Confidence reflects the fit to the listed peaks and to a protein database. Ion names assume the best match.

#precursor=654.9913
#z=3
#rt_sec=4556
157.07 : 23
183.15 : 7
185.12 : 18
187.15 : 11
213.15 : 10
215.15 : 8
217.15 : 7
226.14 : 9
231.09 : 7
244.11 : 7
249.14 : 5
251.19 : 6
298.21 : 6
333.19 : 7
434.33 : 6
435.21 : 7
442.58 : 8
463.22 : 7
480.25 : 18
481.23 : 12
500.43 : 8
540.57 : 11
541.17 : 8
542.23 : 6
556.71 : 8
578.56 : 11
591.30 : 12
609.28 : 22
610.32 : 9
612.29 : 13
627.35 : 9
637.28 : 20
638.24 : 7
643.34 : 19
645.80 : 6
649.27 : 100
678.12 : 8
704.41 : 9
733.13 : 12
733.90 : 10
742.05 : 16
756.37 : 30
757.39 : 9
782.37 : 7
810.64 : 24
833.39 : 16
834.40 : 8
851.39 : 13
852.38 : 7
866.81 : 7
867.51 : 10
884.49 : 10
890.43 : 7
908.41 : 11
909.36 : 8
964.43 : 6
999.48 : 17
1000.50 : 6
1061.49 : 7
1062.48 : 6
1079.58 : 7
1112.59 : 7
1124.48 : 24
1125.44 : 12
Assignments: 333.19 is y3 +GEK, 480.25 is y4 +F, 756.37 is y6 +FE, 884.49 is y7 +K, 999.48 is y8 +D, 500.43 is y8++, 1112.59 is y9 +I, 556.71 is y9++, 742.05 is y12++ +QLE, 810.64 is y13++ +H, 578.56 is y14+++ +L, 231.09 is b2 +ET, 851.39 is b7, 964.43 is b8 +I, 1079.58 is b9 +D, 213.15 is b2-H2O, 704.41 is b6-H2O, 833.39 is b7-H2O, 1061.49 is b9-H2O, 540.57 is b9++ or y13+++, 591.30 is b5-H2O or y5-H2O, 609.28 is y5 or b5, 612.29 is y15+++ or y10-H2O++, 649.27 is precursor-H2O+++, 757.39 is y6 13C, 852.38 is b7 13C, 1000.50 is y8 13C
Top candidate: ETLHQLEIDKFEFGEK
ID confidence: 90%
Next best: none found
Chemical formula: C89H135N21O29
Calculated monoisotopic mass: 1961.9735 Da
Error: -10.9 ppm
Cleavages seen: 9 of 15
Protein: Troponin T, fast skeletal muscle (TNNT3, P45378)
Location: 216-231
Taxon: Homo sapiens
Order taken from the database: E1-T2, Q5-E7, F11-E12, G14-K16

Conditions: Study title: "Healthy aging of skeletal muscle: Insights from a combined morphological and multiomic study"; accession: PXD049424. Organism(s): Homo sapiens. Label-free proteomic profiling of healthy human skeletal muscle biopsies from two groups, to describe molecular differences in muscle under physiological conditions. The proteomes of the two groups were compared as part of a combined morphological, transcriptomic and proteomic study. Sample conditions: material: skeletal muscle biopsy; clinical group: healthy (no neuromuscular disorder); extract: whole tissue protein lysate, tryptic digest. The sample was digested using trypsin. For these measurements the instrument was Orbitrap Fusion Lumos and fragmentation was done by HCD. Low-resolution MS/MS; allow 0.5 m/z on fragment masses.